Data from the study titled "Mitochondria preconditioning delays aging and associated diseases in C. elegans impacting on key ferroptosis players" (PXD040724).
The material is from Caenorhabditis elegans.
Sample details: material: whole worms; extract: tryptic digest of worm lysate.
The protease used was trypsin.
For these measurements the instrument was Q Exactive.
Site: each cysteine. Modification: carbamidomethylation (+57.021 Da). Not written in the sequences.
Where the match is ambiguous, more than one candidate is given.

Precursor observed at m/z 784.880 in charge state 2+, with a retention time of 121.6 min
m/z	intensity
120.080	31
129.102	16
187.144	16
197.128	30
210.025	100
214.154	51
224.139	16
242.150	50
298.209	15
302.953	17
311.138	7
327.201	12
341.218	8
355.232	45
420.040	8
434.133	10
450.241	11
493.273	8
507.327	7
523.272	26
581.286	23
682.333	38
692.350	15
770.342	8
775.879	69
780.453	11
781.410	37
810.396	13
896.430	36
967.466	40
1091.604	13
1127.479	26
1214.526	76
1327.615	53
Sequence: QLLSCADVTMAFGR [very strong, 99%]
Mods: only the fixed ones
Formula: C66H109N19O21S2
Cleavages seen: 9 of 13
Measured neutral mass: 1567.745 Da
Assignments: 120.080 [imm. F], 214.154 [a2], 224.139 [b2-H2O], 242.150 [b2], 355.232 [b3], 434.133 [int SCAD], 450.241 [y4], 581.286 [y5], 682.333 [y6], 770.342 [b7-H2O], 775.879 [parent-H2O^2+], 781.410 [y7], 896.430 [y8], 967.466 [y9], 1127.479 [y10], 1214.526 [y11], 1327.615 [y12]